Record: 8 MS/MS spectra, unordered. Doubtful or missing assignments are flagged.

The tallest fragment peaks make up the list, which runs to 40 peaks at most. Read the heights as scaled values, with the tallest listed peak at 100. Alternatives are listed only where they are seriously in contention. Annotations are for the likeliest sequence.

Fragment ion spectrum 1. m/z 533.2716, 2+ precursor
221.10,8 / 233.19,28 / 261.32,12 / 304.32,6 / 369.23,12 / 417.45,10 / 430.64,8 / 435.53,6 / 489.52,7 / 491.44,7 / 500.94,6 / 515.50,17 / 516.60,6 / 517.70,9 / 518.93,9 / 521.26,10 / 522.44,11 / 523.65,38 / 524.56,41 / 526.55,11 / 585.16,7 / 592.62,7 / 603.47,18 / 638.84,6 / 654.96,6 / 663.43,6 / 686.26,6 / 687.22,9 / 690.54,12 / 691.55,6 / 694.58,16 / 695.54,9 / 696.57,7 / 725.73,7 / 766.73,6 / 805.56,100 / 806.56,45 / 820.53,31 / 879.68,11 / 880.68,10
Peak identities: y2 +ER at 304.32, y3 +I at 417.45, y4 +W at 603.47, y5 +S at 690.54, y6 +D at 805.56, b2 +FI at 261.32, a2 at 233.19, p-H2O(2+) at 524.56, y5 iso1 at 691.55, y6 iso1 at 806.56
Best candidate: FIDSWIER
Reliability: very high

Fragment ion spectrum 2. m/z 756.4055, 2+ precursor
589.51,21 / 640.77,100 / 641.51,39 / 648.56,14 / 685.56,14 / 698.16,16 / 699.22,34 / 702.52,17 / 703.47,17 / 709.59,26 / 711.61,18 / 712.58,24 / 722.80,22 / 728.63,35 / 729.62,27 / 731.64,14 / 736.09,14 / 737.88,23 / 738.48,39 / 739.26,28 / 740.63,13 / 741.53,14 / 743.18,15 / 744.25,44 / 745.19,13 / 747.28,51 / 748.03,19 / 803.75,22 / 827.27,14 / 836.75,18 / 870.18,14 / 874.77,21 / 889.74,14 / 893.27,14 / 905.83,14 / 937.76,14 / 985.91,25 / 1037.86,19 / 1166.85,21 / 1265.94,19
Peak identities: y5 at 589.51, y6 +I at 702.52, y7 +T at 803.75, y8 +A at 874.77, y9 +Y at 1037.86, y10 +E at 1166.85, y11 +V at 1265.94, b6 at 709.59, p-H2O(2+) at 747.28
Best candidate: VFVEYATIEEAIK
Reliability: very high

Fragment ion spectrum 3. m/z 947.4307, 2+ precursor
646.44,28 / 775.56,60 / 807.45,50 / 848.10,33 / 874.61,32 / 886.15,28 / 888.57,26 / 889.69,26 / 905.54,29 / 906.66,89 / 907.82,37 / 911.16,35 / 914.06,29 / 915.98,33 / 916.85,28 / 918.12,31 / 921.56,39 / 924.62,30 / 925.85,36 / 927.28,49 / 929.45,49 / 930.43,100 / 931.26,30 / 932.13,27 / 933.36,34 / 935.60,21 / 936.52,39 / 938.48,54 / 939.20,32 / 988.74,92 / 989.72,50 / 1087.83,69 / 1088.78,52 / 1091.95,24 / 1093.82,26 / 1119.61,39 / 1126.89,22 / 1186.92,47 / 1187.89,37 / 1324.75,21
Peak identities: y5 at 646.44, y6 +E at 775.56, y7 +V at 874.61, y8 +N at 988.74, y9 +V at 1087.83, y10 +V at 1186.92, b7 at 807.45, b8 +V at 906.66, b10 +NV at 1119.61, b8-H2O at 888.57, p-H2O(2+) at 938.48, b8 iso1 at 907.82, y8 iso1 at 989.72, y9 iso1 at 1088.78, y10 iso1 at 1187.89
Best candidate: GDDQEYVVNVEDLNER
Reliability: high

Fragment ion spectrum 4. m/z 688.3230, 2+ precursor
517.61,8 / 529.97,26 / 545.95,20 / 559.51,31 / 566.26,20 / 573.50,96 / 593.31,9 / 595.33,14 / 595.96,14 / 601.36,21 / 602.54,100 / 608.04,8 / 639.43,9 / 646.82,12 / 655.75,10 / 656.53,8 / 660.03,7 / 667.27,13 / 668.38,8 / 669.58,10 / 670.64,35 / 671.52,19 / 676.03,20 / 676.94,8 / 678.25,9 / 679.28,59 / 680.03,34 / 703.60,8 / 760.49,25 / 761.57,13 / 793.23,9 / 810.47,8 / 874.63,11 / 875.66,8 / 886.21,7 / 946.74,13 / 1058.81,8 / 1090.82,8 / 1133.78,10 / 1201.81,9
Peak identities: y4 at 566.26, y5 +H at 703.60, y6 +G at 760.49, y7 +W at 946.74, y8(2+) +S at 517.61, y9 +G at 1090.82, y9(2+) at 545.95, y10(2+) +L at 602.54, y11(2+) +D at 660.03, b8 at 810.47, b11 +EYV at 1201.81, p-H2O(2+) at 679.28, y6 iso1 at 761.57
Best candidate: GDLGSWGHEYVR
Reliability: very high

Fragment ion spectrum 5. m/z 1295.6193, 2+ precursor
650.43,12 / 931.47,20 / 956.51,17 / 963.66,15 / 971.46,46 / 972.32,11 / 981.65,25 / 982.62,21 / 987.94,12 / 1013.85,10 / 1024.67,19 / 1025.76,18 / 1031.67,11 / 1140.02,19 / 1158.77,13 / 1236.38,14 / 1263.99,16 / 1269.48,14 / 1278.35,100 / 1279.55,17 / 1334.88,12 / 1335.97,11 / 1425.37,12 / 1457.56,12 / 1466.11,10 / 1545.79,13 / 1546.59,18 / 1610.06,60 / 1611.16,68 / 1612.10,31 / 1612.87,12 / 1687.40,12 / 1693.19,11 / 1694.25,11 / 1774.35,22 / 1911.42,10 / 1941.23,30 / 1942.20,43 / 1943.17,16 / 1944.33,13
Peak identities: y9 at 1024.67, y15 at 1610.06, y18 +PAY at 1941.23, y18(2+) at 971.46, b7 at 650.43, b10 +PAY at 981.65, b10-H2O at 963.66, y15 iso1 at 1611.16, y18 iso1 at 1942.20
Best candidate: YLGGSGDPAYPGGIFNPFGFGKDEK
Reliability: low

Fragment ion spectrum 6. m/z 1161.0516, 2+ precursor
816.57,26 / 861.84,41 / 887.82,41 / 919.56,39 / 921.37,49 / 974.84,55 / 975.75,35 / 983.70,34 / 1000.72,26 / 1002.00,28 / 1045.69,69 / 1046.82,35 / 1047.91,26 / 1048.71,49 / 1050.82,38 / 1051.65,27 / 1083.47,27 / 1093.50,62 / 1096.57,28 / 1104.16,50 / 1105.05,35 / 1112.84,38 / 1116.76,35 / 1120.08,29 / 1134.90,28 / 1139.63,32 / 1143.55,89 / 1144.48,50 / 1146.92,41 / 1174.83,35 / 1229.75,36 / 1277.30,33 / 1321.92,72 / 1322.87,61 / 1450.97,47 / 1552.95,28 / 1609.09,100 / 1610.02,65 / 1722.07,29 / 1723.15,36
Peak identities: y7 at 816.57, y8 +A at 887.82, y9 +S at 974.84, y10 +A at 1045.69, y11 +E at 1174.83, y12 +F at 1321.92, y13 +E at 1450.97, y15 +GT at 1609.09, y16 +L at 1722.07, y16(2+) at 861.84, y18(2+) +ED at 983.70, b9 at 1000.72, y9 iso1 at 975.75, y10 iso1 at 1046.82, y12 iso1 at 1322.87, y15 iso1 at 1610.02, y16 iso1 at 1723.15
Best candidate: ILEEDLGTEFEASAFNHGVDK
Reliability: very high

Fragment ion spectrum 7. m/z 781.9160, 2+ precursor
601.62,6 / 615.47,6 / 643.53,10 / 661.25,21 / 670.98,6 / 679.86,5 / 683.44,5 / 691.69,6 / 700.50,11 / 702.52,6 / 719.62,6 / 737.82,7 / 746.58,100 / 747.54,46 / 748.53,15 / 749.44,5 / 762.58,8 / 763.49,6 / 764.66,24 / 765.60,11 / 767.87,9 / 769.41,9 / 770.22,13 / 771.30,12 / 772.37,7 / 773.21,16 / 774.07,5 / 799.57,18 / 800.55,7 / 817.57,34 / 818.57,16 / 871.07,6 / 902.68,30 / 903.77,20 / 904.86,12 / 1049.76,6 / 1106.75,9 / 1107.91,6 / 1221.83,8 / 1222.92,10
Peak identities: y6 at 746.58, y8 +GV at 902.68, y9 +F at 1049.76, y10 +G at 1106.75, y11 +D at 1221.83, y12(2+) +V at 661.25, b8 at 817.57, b6-H2O at 643.53, b7-H2O at 700.50, b8-H2O at 799.57, p-H2O(2+) at 773.21, y6 iso1 at 747.54, b8 iso1 at 818.57, y8 iso1 at 903.77, y10 iso1 at 1107.91
Best candidate: ELVDGFGVPDFVLR
Reliability: high

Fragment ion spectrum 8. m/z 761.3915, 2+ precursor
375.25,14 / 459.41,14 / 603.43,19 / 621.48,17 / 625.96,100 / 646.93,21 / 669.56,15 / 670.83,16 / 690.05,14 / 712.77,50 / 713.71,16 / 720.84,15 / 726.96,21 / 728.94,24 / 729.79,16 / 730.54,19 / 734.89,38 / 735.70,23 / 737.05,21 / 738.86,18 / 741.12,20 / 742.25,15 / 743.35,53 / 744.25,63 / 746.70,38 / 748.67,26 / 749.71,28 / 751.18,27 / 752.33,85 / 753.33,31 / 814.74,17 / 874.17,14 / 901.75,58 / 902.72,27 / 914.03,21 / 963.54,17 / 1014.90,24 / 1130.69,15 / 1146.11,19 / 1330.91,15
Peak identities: y4 at 459.41, y7 +NQL at 814.74, y8 +S at 901.75, y9 +L at 1014.90, y10 +M at 1146.11, b5 at 621.48, b5-H2O at 603.43, p-H2O(2+) at 752.33, y8 iso1 at 902.72
Best candidate: TQM[+15.9949]MLSNQLQLAK
Reliability: moderate
Other candidates: TQMM[+15.9949]LSNQLQLAK (very low)

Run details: Sample species: Selaginella moellendorffii. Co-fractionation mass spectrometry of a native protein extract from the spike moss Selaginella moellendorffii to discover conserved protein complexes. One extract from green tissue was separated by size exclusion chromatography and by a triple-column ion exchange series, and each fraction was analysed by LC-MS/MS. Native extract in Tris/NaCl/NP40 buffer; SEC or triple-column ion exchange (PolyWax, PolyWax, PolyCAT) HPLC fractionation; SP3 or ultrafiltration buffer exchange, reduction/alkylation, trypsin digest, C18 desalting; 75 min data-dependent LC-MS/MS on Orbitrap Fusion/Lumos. Enzyme: trypsin. Acquisition instrument: Orbitrap Fusion Lumos. Fragments were measured at unit resolution, so match them within 0.5 m/z.